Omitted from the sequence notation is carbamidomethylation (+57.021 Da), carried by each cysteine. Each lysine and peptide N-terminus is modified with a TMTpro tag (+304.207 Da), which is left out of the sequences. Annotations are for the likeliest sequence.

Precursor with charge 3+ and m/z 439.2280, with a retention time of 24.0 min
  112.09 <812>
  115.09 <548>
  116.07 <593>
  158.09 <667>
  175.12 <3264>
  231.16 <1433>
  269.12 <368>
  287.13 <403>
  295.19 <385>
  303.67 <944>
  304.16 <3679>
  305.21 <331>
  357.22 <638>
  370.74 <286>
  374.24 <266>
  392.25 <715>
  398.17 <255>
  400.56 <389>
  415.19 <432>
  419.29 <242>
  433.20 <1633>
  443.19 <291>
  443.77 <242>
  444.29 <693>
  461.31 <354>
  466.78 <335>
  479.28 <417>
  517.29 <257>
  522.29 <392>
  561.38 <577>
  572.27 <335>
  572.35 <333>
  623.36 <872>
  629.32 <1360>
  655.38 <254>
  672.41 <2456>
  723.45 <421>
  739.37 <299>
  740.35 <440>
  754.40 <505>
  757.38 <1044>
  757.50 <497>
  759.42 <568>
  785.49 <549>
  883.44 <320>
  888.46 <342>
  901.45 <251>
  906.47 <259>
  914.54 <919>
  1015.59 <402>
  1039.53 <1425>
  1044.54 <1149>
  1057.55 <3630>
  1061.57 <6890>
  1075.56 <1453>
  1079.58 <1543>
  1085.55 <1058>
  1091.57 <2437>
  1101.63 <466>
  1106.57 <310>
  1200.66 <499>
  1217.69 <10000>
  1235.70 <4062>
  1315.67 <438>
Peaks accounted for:
175.12	y1
304.16	y2
433.20	y3
461.31	b1
231.16	b1^2
295.19	b2^2
158.09	y1-NH3
287.13	y2-NH3
415.19	y3-H2O
629.32	y5-H3PO4
757.38	y6-H3PO4
572.35	b2-NH3
672.41	b3-H3PO4
785.49	b4-H3PO4
914.54	b5-H3PO4
522.29	b6-H3PO4^2
561.38	a2
1315.67	prec
112.09	R-NH3 immonium
305.21	tag ion
Peptide: RQT[Phospho]IEER
Estimated confidence: very strong, 99%
PTMs: phosphorylation on T3
Formula: C45[13C]7H92N15[15N]2O20P
Explained intensity: 31%
Backbone bonds with an ion: 5 of 6
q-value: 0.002
Species: Rattus norvegicus
Observed mass: 1314.662 Da

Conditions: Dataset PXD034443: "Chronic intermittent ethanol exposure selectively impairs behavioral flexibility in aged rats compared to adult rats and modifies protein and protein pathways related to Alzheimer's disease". The sample derives from Rattus norvegicus. Sample conditions: material: hippocampus; time: aged (70 weeks old at start); extract: phosphopeptide enrichment; tmt mix: ethanol gavage and water gavage rats; fraction: 11. Protease used: trypsin. Instrument used: Q Exactive HF.